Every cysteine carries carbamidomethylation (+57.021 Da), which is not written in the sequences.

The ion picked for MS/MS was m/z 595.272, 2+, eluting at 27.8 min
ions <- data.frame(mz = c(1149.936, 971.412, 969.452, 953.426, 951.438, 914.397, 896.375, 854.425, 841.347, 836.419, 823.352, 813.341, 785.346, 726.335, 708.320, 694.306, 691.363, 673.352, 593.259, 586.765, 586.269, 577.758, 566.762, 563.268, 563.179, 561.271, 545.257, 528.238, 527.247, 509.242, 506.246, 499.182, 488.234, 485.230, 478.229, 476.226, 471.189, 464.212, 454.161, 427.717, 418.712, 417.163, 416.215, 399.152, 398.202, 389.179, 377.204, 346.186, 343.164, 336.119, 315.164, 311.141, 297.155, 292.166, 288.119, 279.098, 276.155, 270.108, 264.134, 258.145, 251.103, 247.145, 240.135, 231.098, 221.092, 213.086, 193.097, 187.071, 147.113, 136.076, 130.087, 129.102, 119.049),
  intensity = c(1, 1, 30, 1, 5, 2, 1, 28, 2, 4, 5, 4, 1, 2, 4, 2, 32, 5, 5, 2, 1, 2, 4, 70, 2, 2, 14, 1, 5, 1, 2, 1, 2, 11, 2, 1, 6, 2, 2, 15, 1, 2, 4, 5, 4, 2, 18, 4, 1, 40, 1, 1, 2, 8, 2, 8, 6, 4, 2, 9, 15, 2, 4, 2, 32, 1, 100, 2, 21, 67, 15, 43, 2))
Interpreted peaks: 129.10 (y_1-H2O) | 130.09 (y_1-NH3) | 136.08 (Imm-Y) | 147.11 (y_1) | 187.07 (int GE) | 193.10 (a_2) | 213.09 (int ET-H2O) | 221.09 (b_2) | 231.10 (int ET) | 251.10 (int YD-CO) | 258.15 (y_2-H2O) | 270.11 (int GET-H2O) | 276.16 (y_2) | 279.10 (int YD) | 288.12 (int GET) | 292.17 (int YK) | 297.16 (int KGE-H2O) | 315.16 (int KGE) | 336.12 (b_3) | 346.19 (y_6(2+)) | 377.20 (y_3) | 416.22 (int KGET) | 417.16 (int GETE) | 418.71 (y_7-H2O(2+)) | 427.72 (y_7(2+)) | 464.21 (int DYKG) | 471.19 (a_4) | 476.23 (y_8-H2O(2+)) | 478.23 (int YKGE) | 485.23 (y_8(2+)) | 488.23 (y_4-H2O) | 499.18 (b_4) | 506.25 (y_4) | 545.26 (y_5-H2O) | 563.27 (y_5) | 566.76 (y_9(2+)) | 586.27 (p-H2O(2+)) | 586.77 (p-NH3(2+)) | 673.35 (y_6-H2O) | 691.36 (y_6) | 785.35 (a_7) | 813.34 (b_7) | 836.42 (y_7-H2O) | 854.43 (y_7) | 896.38 (b_8-H2O) | 914.40 (b_8) | 951.44 (y_8-H2O) | 969.45 (y_8)
Peptide matches:
1) GYDYKGETEK (prob. 0.99)
PTMs: none
Calculated mass: 1188.5299 Da
Neutral mass: 1188.529 Da
Residues the ladder does not order: none

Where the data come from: The specimen is from Homo sapiens. The method of fragmentation was HCD.